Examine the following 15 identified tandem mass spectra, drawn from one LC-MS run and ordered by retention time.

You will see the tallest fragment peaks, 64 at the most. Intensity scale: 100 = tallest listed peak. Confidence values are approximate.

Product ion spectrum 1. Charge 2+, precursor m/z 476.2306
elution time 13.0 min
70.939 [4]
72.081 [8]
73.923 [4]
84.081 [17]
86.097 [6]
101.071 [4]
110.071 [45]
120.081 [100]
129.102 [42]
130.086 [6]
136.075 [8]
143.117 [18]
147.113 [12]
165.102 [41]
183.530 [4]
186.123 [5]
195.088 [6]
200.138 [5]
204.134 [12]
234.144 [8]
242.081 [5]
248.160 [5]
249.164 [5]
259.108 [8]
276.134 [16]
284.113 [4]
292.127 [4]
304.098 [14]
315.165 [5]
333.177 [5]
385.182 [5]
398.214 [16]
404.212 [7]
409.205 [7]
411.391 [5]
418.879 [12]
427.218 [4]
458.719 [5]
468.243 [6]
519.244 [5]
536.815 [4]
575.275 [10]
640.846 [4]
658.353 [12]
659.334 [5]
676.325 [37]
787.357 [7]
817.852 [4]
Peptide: FQTGNAEGK
Confidence: very strong, 99%
Chemical formula: C40H62N12O15
Theoretical neutral mass: 950.4458 Da
What each peak is:
mz,ion
84.081,Imm-K-NH3
101.071,Imm-Q
120.081,Imm-F
129.102,y1-H2O+
130.086,y1-NH3+
147.113,y1+
186.123,y2-H2O+
204.134,y2+
259.108,b2-NH3+
276.134,b2+
315.165,y3-H2O+
333.177,y3+
404.212,y4+
575.275,y6+
676.325,y7+
787.357,y8-NH3+

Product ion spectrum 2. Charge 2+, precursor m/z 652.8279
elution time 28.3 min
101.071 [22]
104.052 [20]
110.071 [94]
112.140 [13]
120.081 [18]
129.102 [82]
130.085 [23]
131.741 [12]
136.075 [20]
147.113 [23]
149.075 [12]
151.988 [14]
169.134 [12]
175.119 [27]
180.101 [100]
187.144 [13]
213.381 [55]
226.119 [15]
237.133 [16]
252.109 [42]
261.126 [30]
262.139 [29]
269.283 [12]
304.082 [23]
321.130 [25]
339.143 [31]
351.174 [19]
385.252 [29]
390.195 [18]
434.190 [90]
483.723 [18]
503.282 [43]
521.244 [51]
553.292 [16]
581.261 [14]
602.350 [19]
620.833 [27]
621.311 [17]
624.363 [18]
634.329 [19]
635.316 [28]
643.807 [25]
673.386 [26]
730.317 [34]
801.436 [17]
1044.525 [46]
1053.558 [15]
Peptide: LM[Oxidation]DQQAVLQDK
Confidence: very strong, 99%
Chemical formula: C54H93N15O20S
Theoretical neutral mass: 1303.6442 Da
From protein: Energy-dependent translational throttle protein EttA (ettA, A0A1H4QLP4)
What each peak is:
mz,ion
101.071,Imm-Q
104.052,Imm-M
129.102,y1-H2O+
130.085,y1-NH3+
147.113,y1+
261.126,b2+
262.139,y2+
390.195,y3+
503.282,y4+
602.350,y5+
673.386,y6+
801.436,y7+
1044.525,y9+

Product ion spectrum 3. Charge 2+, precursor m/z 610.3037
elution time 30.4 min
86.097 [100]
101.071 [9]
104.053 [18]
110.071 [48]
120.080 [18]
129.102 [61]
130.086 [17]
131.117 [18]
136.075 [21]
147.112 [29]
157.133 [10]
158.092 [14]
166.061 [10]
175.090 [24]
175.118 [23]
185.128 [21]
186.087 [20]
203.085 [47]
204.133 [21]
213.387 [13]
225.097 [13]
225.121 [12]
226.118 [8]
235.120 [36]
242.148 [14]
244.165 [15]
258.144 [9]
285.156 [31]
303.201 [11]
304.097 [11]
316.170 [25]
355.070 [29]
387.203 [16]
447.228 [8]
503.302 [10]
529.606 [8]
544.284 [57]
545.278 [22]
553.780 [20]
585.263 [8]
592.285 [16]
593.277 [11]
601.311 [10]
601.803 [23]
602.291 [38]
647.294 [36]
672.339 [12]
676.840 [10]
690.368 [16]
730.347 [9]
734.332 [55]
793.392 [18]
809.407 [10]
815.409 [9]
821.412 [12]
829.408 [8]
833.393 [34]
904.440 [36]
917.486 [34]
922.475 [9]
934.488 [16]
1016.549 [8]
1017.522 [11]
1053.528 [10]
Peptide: MAIAVSPSNSDK
Confidence: very strong, 99%
Chemical formula: C50H86N14O19S
Theoretical neutral mass: 1218.5914 Da
What each peak is:
mz,ion
86.097,Imm-L/I
104.053,Imm-M
129.102,y1-H2O+
130.086,y1-NH3+
147.112,y1+
175.090,a2+
203.085,b2+
258.144,int. AVS
316.170,b3+
387.203,b4+
647.294,y6+
734.332,y7+
833.393,y8+
904.440,y9+
1017.522,y10+

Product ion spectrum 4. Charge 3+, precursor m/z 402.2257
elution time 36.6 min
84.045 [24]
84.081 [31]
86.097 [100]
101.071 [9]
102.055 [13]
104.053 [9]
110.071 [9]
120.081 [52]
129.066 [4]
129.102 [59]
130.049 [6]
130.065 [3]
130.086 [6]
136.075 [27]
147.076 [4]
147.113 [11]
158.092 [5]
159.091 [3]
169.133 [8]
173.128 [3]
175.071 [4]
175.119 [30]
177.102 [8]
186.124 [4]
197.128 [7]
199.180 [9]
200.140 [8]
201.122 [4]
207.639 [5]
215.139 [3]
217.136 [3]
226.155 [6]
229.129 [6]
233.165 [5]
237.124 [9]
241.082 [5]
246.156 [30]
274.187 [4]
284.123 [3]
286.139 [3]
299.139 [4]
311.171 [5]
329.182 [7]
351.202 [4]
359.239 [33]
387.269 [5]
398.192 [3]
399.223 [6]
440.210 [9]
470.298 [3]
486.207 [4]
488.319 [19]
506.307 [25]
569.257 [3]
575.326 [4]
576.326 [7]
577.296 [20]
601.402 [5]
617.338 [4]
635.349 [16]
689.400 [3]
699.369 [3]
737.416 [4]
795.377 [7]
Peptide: AKELQEFIAR
Confidence: strong, 90%
Chemical formula: C54H89N15O16
Theoretical neutral mass: 1203.6612 Da
What each peak is:
mz,ion
84.045,Imm-E-H2O
84.081,Imm-K-NH3
86.097,Imm-L/I
101.071,Imm-Q
102.055,Imm-E
120.081,Imm-F
158.092,y1-NH3+
175.119,y1+
200.140,b2+
229.129,y2-NH3+
246.156,y2+
311.171,b3-H2O+
329.182,b3+
359.239,y3+
506.307,y4+
617.338,y5-H2O+
635.349,y5+
699.369,b6+

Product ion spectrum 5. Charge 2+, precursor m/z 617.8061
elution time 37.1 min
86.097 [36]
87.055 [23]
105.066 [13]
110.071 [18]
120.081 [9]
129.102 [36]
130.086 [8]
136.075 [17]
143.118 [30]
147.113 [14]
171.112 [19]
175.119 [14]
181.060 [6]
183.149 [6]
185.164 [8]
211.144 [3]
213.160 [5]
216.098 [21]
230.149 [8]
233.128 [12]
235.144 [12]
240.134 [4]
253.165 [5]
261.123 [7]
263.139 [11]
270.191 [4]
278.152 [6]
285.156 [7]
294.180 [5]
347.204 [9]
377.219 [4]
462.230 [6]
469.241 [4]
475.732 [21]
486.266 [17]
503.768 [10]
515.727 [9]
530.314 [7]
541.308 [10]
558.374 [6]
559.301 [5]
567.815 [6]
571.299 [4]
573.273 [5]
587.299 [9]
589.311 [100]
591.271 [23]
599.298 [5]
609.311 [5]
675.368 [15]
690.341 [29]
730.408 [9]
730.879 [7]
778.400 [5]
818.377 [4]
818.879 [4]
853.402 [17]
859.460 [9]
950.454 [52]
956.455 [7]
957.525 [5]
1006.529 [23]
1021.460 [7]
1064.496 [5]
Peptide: GLNPYVEDTAR
Confidence: very strong, 99%
Chemical formula: C53H83N15O19
Theoretical neutral mass: 1233.5990 Da
What each peak is:
mz,ion
86.097,Imm-L/I
87.055,Imm-N
136.075,Imm-Y
143.118,a2+
171.112,b2+
175.119,y1+
285.156,b3+
347.204,y3+
462.230,y4+
475.732,y8++
591.271,y5+
690.341,y6+
853.402,y7+
950.454,y8+
1064.496,y9+

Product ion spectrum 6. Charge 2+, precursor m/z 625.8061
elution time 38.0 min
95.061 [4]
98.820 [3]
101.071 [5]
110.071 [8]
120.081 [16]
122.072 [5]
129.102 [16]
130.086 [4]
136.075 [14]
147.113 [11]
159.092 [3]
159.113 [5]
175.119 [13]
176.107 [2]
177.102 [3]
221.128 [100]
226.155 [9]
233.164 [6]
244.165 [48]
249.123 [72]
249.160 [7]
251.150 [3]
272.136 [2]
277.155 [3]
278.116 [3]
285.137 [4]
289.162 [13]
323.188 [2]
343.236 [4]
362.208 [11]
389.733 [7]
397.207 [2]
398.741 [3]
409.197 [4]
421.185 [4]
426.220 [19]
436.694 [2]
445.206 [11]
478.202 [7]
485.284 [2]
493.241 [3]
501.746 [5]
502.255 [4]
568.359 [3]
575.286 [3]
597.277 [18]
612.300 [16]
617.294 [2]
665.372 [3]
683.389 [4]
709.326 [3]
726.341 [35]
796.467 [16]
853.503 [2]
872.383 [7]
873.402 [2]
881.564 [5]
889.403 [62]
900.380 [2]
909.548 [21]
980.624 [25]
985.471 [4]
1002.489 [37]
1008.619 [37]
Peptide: TFIYNWHNR
Confidence: very strong, 99%
Chemical formula: C59H79N17O14
Theoretical neutral mass: 1249.5992 Da
What each peak is:
mz,ion
110.071,Imm-H
120.081,Imm-F
136.075,Imm-Y
159.092,Imm-W
175.119,y1+
221.128,a2+
249.123,b2+
249.160,int. IY-CO
272.136,y2-NH3+
277.155,int. IY
289.162,y2+
362.208,b3+
409.197,y3-NH3+
426.220,y3+
436.694,y6-NH3++
445.206,y6++
501.746,y7++
575.286,y8++
612.300,y4+
617.294,parent-NH3++
726.341,y5+
872.383,y6-NH3+
889.403,y6+
985.471,y7-NH3+
1002.489,y7+

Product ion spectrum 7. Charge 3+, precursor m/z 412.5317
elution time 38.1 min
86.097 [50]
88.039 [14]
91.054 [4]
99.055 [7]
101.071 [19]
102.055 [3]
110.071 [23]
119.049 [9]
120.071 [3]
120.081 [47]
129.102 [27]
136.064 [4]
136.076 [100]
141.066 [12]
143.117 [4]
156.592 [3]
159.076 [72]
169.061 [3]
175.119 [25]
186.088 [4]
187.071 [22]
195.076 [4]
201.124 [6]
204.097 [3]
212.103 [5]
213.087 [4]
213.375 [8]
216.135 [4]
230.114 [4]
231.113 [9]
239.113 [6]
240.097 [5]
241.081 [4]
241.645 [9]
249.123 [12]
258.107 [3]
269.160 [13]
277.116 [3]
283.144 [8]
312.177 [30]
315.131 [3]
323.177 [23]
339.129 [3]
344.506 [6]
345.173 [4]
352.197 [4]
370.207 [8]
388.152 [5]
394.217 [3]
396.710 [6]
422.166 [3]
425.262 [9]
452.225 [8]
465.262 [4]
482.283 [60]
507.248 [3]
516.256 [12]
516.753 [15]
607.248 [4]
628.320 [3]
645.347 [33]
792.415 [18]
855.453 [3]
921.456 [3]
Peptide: DAQEFYGIHR
Confidence: very strong, 99%
Chemical formula: C55H78N16O17
Theoretical neutral mass: 1234.5731 Da
What each peak is:
mz,ion
86.097,Imm-L/I
88.039,a1+
101.071,Imm-Q
102.055,Imm-E
110.071,Imm-H
120.081,Imm-F
136.076,Imm-Y
156.592,y2++
159.076,a2+
169.061,b2-H2O+
175.119,y1+
187.071,b2+
230.114,int. QE-CO
240.097,int. QE-H2O
241.645,y4++
249.123,int. EF-CO
258.107,int. QE
277.116,int. EF
312.177,y2+
315.131,b3+
323.177,y5++
396.710,y6++
425.262,y3+
452.225,y7-H2O++
482.283,y4+
516.256,y8-H2O++
516.753,y8-NH3++
628.320,y5-NH3+
645.347,y5+
792.415,y6+
921.456,y7+

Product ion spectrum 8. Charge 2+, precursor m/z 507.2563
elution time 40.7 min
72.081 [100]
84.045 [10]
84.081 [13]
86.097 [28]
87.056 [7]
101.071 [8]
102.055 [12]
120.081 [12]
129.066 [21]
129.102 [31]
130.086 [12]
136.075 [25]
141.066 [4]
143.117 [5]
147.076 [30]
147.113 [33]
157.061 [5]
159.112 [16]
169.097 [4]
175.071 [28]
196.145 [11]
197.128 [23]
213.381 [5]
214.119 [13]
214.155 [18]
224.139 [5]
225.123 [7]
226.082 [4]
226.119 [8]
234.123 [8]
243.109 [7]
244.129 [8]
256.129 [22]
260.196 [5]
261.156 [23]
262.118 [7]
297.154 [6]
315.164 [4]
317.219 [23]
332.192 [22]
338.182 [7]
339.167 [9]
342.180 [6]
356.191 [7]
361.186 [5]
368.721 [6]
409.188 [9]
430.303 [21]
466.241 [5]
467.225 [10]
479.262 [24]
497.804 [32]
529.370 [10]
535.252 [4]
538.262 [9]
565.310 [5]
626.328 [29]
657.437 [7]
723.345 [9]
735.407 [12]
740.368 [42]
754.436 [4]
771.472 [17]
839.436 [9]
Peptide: SSVNFFANK
Confidence: very strong, 99%
Chemical formula: C46H68N12O14
Theoretical neutral mass: 1012.4978 Da
What each peak is:
mz,ion
72.081,Imm-V
84.081,Imm-K-NH3
87.056,Imm-N
120.081,Imm-F
129.102,y1-H2O+
130.086,y1-NH3+
147.076,a2+
147.113,y1+
157.061,b2-H2O+
175.071,b2+
214.119,int. VN
234.123,int. NF-CO
244.129,y2-NH3+
256.129,b3-H2O+
261.156,y2+
262.118,int. NF
315.164,y3-NH3+
332.192,y3+
361.186,int. VNF
409.188,int. NFF
479.262,y4+
535.252,b5+
626.328,y5+
723.345,y6-NH3+
740.368,y6+
839.436,y7+

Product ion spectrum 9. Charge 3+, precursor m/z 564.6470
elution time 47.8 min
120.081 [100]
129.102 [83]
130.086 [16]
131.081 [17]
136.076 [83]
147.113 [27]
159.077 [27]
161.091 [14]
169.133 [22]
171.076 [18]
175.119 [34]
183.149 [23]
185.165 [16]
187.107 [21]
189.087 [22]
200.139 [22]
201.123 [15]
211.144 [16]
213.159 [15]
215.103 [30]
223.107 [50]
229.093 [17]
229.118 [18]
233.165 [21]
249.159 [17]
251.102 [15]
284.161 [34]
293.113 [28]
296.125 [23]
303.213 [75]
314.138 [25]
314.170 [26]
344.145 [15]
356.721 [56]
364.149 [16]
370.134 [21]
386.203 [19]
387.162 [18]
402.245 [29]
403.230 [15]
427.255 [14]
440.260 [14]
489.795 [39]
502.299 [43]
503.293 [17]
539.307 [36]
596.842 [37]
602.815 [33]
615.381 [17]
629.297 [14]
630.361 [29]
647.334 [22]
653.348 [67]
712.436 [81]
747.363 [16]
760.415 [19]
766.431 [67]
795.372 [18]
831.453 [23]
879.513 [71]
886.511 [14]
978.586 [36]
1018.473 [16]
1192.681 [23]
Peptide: TGNNIDVVLLNHGGIR
Confidence: very strong, 99%
Chemical formula: C72H122N24O23
Theoretical neutral mass: 1690.9115 Da
What each peak is:
mz,ion
131.081,a2+
159.077,b2+
175.119,y1+
314.170,int. DVV
370.134,b4-NH3+
387.162,b4+
402.245,y4+
427.255,int. IDVV
440.260,y8++
489.795,y9++
539.307,y5+
596.842,y11++
653.348,y6+
766.431,y7+
879.513,y8+
978.586,y9+
1192.681,y11+

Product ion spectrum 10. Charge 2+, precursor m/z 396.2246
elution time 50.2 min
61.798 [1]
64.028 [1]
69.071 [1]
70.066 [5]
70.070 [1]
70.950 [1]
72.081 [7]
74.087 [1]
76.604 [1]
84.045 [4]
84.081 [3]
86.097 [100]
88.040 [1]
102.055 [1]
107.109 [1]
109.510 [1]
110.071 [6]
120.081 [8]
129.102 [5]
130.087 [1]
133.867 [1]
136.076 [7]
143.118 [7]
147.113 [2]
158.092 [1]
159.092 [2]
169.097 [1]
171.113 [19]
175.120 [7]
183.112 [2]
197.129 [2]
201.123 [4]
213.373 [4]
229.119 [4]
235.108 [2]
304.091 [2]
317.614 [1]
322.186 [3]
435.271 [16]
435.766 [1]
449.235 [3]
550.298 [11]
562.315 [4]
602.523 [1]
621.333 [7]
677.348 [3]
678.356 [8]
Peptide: LGADLFR
Confidence: very strong, 99%
Chemical formula: C36H58N10O10
Theoretical neutral mass: 790.4337 Da
From protein: Large ribosomal subunit protein uL13 (rplM, A0ABU7IP69)
What each peak is:
mz,ion
86.097,Imm-L/I
88.040,Imm-D
120.081,Imm-F
143.118,a2+
158.092,y1-NH3+
171.113,b2+
175.120,y1+
201.123,int. DL-CO
229.119,int. DL
322.186,y2+
435.271,y3+
550.298,y4+
621.333,y5+
678.356,y6+

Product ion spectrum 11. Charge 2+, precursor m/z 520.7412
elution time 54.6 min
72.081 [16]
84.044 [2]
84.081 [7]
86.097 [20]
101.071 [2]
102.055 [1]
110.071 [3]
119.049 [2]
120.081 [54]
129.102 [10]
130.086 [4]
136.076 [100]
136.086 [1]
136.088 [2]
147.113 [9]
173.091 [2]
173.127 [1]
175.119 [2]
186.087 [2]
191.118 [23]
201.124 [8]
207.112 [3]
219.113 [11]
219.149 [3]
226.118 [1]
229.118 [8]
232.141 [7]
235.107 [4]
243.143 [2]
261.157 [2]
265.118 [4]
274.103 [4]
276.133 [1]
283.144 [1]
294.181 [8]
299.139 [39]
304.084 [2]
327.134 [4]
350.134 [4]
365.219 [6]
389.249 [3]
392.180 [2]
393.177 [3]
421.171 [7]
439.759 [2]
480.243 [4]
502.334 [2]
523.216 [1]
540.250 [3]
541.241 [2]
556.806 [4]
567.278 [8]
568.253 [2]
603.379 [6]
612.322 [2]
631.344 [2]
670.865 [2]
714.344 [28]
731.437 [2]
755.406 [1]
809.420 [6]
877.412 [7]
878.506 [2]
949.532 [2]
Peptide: YYFSDAFK
Confidence: very strong, 99%
Chemical formula: C52H65N9O14
Theoretical neutral mass: 1039.4651 Da
What each peak is:
mz,ion
84.081,Imm-K-NH3
120.081,Imm-F
129.102,y1-H2O+
130.086,y1-NH3+
136.076,Imm-Y
147.113,y1+
191.118,int. AF-CO
207.112,int. FS-CO
219.113,int. AF
235.107,int. FS
274.103,int. SDA
294.181,y2+
299.139,a2+
327.134,b2+
350.134,int. FSD
365.219,y3+
421.171,int. FSDA
480.243,y4+
567.278,y5+
714.344,y6+
877.412,y7+

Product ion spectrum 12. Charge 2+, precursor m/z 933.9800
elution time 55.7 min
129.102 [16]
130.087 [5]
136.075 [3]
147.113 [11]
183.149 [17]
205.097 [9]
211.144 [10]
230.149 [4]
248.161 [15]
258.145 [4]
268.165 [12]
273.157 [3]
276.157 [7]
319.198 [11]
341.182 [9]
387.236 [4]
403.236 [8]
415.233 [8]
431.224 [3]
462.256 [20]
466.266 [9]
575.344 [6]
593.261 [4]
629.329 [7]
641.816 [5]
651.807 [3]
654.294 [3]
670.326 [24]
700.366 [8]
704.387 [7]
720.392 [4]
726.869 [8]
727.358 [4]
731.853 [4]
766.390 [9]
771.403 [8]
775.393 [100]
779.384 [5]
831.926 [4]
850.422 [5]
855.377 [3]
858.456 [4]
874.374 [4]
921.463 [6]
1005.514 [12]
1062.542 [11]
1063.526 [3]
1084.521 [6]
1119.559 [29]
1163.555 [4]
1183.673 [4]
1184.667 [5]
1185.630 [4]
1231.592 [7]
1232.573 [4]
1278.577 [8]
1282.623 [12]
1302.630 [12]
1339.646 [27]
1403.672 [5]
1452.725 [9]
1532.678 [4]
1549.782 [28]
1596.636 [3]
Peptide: FGIPLGYGGPHAAYFATK
Confidence: very strong, 99%
Chemical formula: C91H127N21O22
Theoretical neutral mass: 1865.9465 Da
What each peak is:
mz,ion
129.102,y1-H2O+
130.087,y1-NH3+
136.075,Imm-Y
147.113,y1+
183.149,int. IP-CO
205.097,b2+
211.144,int. IP
230.149,y2-H2O+
248.161,y2+
268.165,int. GIP
319.198,y3+
387.236,a4+
415.233,b4+
466.266,y4+
629.329,y5+
641.816,y12++
670.326,y13++
700.366,y6+
726.869,y14++
766.390,y15-H2O++
771.403,y7+
775.393,y15++
1005.514,y9+
1062.542,y10+
1119.559,y11+
1282.623,y12+
1339.646,y13+
1452.725,y14+
1549.782,y15+

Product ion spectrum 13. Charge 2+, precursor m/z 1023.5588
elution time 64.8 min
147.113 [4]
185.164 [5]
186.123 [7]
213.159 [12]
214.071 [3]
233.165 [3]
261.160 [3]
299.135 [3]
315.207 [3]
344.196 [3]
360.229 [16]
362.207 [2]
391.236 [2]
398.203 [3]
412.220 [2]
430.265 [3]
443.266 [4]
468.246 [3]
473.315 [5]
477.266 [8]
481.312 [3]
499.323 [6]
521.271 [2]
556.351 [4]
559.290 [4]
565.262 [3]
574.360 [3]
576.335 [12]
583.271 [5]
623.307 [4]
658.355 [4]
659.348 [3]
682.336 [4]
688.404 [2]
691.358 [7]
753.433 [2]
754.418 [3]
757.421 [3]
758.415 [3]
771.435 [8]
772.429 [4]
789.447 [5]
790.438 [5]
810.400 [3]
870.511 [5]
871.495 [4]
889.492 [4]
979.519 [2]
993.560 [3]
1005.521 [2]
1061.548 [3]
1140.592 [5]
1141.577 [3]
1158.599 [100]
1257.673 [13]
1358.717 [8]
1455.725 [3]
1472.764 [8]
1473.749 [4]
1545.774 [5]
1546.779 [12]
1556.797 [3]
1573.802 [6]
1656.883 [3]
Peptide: VIFLTNTVPGDVVDVQTTK
Confidence: very strong, 99%
Chemical formula: C92H152N22O30
Theoretical neutral mass: 2045.1045 Da
What each peak is:
mz,ion
147.113,y1+
185.164,a2+
213.159,b2+
233.165,int. IF-CO
261.160,int. IF
344.196,int. FLT-H2O
360.229,b3+
362.207,int. FLT
412.220,int. NTVP
468.246,int. PGDVV
473.315,b4+
477.266,y4+
556.351,b5-H2O+
574.360,b5+
576.335,y5+
583.271,int. PGDVVD
688.404,b6+
691.358,y6+
771.435,b7-H2O+
772.429,b7-NH3+
789.447,b7+
790.438,y7+
870.511,b8-H2O+
871.495,b8-NH3+
889.492,y8+
1061.548,y10+
1140.592,b11-NH3+
1141.577,y11-NH3+
1158.599,y11+
1257.673,y12+
1358.717,y13+
1455.725,y14-NH3+
1472.764,y14+
1556.797,y15-NH3+
1573.802,y15+

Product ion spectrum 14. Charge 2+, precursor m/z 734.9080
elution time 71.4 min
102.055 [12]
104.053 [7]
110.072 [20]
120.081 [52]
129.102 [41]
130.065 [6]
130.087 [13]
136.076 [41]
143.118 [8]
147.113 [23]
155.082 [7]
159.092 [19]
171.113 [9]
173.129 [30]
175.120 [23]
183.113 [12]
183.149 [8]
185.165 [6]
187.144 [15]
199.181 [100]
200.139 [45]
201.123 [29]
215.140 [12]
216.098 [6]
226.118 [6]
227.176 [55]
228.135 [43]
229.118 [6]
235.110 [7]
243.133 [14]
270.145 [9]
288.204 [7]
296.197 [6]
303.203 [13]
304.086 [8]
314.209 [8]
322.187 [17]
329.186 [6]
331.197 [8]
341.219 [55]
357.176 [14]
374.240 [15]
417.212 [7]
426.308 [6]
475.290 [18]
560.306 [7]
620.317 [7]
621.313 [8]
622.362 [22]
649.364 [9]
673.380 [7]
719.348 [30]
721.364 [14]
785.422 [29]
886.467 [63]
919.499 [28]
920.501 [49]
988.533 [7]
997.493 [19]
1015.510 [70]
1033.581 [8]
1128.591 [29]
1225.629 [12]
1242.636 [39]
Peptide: LLNLETYFTAGVK
Confidence: very strong, 99%
Chemical formula: C69H109N15O20
Theoretical neutral mass: 1467.7973 Da
From protein: Ribosome-binding ATPase YchF (ychF, A0A223VAU1)
What each peak is:
mz,ion
102.055,Imm-E
120.081,Imm-F
129.102,y1-H2O+
130.087,y1-NH3+
136.076,Imm-Y
147.113,y1+
199.181,a2+
200.139,int. LN-CO
215.140,int. LE-CO
227.176,b2+
228.135,int. LN
243.133,int. LE
303.203,y3+
341.219,b3+
357.176,int. NLE
374.240,y4+
475.290,y5+
622.362,y6+
785.422,y7+
886.467,y8+
997.493,y9-H2O+
1015.510,y9+
1128.591,y10+
1242.636,y11+

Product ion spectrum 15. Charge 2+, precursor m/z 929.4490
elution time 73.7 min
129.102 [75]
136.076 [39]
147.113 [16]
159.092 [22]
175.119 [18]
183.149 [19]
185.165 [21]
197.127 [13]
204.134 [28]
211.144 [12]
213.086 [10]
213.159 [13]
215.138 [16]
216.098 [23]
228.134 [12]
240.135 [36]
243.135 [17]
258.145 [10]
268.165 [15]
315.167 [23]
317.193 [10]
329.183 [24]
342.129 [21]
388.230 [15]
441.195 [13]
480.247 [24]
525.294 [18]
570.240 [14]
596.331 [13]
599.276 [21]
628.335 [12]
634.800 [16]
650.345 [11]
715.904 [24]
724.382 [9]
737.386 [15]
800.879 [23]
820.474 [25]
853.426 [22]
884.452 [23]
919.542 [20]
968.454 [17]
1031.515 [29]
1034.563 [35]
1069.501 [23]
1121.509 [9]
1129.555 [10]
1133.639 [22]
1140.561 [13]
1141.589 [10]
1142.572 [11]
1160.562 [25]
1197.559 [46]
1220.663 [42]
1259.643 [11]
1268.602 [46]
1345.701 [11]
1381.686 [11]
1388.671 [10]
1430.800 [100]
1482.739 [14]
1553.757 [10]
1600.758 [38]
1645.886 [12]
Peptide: KEPDEVEFFSGIFEGK
Confidence: very strong, 99%
Chemical formula: C86H124N18O28
Theoretical neutral mass: 1856.8832 Da
What each peak is:
mz,ion
129.102,y1-H2O+
147.113,y1+
204.134,y2+
240.135,b2-H2O+
258.145,b2+
315.167,y3-H2O+
342.129,int. EPD
441.195,int. PDEV
480.247,y4+
570.240,int. PDEVE
599.276,b5+
650.345,y6+
737.386,y7+
800.879,y14++
884.452,y8+
1031.515,y9+
1121.509,b9+
1142.572,y10-H2O+
1160.562,y10+
1259.643,y11+
1388.671,y12+
1600.758,y14+

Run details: The sample originates from Maribacter sp. MAR_2009_72. The study asks how particle-associated Maribacter strains degrade laminarin without a canonical polysaccharide utilization locus. Maribacter sp. MAR_2009_72 was grown on limiting casamino acids alone or with added laminarin, glucose or galactose, in triplicate cultures, and whole-cell proteomes were compared. The enzyme used for digestion was trypsin. Recorded with HCD fragmentation (instrument: Q Exactive HF).